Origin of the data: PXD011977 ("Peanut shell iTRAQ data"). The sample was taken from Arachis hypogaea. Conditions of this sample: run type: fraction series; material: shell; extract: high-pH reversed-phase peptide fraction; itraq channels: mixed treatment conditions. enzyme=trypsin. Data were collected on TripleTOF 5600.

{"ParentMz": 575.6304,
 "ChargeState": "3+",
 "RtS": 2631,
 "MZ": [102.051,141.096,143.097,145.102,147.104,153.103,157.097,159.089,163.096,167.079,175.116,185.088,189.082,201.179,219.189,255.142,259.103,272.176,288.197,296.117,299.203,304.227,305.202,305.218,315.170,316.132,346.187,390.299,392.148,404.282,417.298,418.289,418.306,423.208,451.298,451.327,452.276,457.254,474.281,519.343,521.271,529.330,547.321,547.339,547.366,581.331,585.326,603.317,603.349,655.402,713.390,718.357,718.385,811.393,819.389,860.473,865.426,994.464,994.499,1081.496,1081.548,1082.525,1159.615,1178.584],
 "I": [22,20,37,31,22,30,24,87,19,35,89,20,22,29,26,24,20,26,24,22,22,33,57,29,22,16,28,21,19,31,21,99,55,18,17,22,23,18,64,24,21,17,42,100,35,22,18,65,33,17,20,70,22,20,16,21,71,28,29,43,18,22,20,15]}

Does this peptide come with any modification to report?
Yes. To be listed: an iTRAQ 8-plex tag on the N-terminus.

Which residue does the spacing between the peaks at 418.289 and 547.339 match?
The separation is 129.050, consistent with glutamate (E) at residue mass 129.043.

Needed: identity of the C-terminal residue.
R, arginine.

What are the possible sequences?
(itraq8)-LEPSEFDEWIR - 99%

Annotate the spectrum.
159.089: imm W; 175.116: y1; 390.299: a1; 392.148: int(EFD); 418.289: b1; 457.254: y3-NH3; 474.281: y3; 519.343: a2; 529.330: b2-H2O; 547.339: b2; 603.317: y4; 718.357: y5; 860.473: b5; 865.426: y6; 994.464: y7; 1081.496: y8

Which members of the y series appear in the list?
y1, y3, y4, y5, y6, y7 and y8.

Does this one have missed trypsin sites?
It has none.

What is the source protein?
EF-hand domain-containing protein (Ahy_A05g025851, A0A444Z8W2), residues 115 to 125.